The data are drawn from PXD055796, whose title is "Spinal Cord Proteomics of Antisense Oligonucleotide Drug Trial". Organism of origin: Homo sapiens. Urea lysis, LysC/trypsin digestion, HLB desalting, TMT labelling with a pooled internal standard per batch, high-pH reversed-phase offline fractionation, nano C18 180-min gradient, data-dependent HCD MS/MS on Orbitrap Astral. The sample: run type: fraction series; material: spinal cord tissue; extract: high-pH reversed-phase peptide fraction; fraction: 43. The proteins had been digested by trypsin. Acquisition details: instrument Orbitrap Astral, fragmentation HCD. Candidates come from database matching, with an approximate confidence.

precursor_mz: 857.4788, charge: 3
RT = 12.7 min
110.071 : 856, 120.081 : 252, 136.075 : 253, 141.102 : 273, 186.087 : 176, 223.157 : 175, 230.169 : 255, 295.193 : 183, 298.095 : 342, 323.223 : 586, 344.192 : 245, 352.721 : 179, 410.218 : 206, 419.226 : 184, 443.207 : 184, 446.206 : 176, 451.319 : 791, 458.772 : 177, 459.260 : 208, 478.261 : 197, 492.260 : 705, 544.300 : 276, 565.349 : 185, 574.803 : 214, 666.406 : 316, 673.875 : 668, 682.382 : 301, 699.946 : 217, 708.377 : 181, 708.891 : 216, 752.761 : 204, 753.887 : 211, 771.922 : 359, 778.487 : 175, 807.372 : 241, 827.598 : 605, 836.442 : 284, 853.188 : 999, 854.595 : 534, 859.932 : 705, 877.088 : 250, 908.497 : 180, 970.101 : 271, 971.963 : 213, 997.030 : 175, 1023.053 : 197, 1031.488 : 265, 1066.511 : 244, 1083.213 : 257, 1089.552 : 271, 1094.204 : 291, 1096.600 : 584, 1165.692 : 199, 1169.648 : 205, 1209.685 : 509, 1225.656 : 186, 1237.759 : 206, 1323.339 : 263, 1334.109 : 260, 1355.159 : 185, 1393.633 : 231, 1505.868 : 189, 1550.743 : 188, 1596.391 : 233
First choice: (tmtpro)-TQSTNFLIHC(cam)LTALSQK(tmtpro)
Estimated confidence: very likely, 90%
Mods: a TMTpro tag on the N-terminus, carbamidomethylation on C10 and a TMTpro tag on K17
Formula: C101[13C]14H190N26[15N]4O33S
Matched intensity: 24%
Cleavages seen: 7 of 16
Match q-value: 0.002
Taxon: Homo sapiens
Neutral mass: 2569.415 Da
Peak annotations:
110.071 : 856 (imm. H), 120.081 : 252 (imm. F), 136.075 : 253 (n/a), 141.102 : 273 (n/a), 186.087 : 176 (n/a), 223.157 : 175 (n/a), 230.169 : 255 (n/a), 295.193 : 183 (n/a), 298.095 : 342 (n/a), 323.223 : 586 (n/a), 344.192 : 245 (n/a), 352.721 : 179 (n/a), 410.218 : 206 (n/a), 419.226 : 184 (n/a), 443.207 : 184 (n/a), 446.206 : 176 (C(cam)LTA internal), 451.319 : 791 (y1), 458.772 : 177 (n/a), 459.260 : 208 (n/a), 478.261 : 197 (n/a), 492.260 : 705 (n/a), 544.300 : 276 (n/a), 565.349 : 185 (n/a), 574.803 : 214 (n/a), 666.406 : 316 (y3), 673.875 : 668 (b9^2), 682.382 : 301 (n/a), 699.946 : 217 (n/a), 708.377 : 181 (n/a), 708.891 : 216 (n/a), 752.761 : 204 (n/a), 753.887 : 211 (b10^2), 771.922 : 359 (n/a), 778.487 : 175 (n/a), 807.372 : 241 (n/a), 827.598 : 605 (n/a), 836.442 : 284 (b5), 853.188 : 999 (n/a), 854.595 : 534 (n/a), 859.932 : 705 (n/a), 877.088 : 250 (n/a), 908.497 : 180 (n/a), 970.101 : 271 (n/a), 971.963 : 213 (n/a), 997.030 : 175 (n/a), 1023.053 : 197 (n/a), 1031.488 : 265 (n/a), 1066.511 : 244 (n/a), 1083.213 : 257 (n/a), 1089.552 : 271 (n/a), 1094.204 : 291 (n/a), 1096.600 : 584 (b7), 1165.692 : 199 (n/a), 1169.648 : 205 (n/a), 1209.685 : 509 (b8), 1225.656 : 186 (n/a), 1237.759 : 206 (n/a), 1323.339 : 263 (n/a), 1334.109 : 260 (n/a), 1355.159 : 185 (n/a), 1393.633 : 231 (n/a), 1505.868 : 189 (n/a), 1550.743 : 188 (n/a), 1596.391 : 233 (n/a)